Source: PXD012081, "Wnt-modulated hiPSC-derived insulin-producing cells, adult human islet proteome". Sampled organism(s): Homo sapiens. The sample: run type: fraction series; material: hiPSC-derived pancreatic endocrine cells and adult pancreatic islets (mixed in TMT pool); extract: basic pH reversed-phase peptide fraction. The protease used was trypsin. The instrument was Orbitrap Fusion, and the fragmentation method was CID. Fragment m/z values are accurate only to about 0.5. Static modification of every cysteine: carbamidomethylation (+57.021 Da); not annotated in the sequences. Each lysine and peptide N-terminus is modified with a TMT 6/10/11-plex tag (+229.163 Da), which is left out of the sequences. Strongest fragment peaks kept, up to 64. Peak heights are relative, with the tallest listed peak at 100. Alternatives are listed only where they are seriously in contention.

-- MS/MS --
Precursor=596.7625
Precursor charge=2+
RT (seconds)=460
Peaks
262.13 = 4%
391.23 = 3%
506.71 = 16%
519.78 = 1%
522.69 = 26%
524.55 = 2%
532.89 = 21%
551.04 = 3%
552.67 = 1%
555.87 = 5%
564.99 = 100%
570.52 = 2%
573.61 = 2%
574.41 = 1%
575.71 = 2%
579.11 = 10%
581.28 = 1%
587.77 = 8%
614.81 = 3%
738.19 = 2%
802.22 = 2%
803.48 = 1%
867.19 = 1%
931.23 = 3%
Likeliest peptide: M[+15.9949]YM[+15.9949]DESR, firm
Share of listed intensity explained: 9% | Bonds covered: 2 of 6 | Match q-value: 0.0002 | Observed mass: 1191.510 Da | Order not shown by the fragments: M1-D4, S6-R7
Fragment ions:
* 587.77 = p-H2O++
* 262.13 = y(2)
* 391.23 = y(3)
* 931.23 = b(5)
* 802.22 = b(4)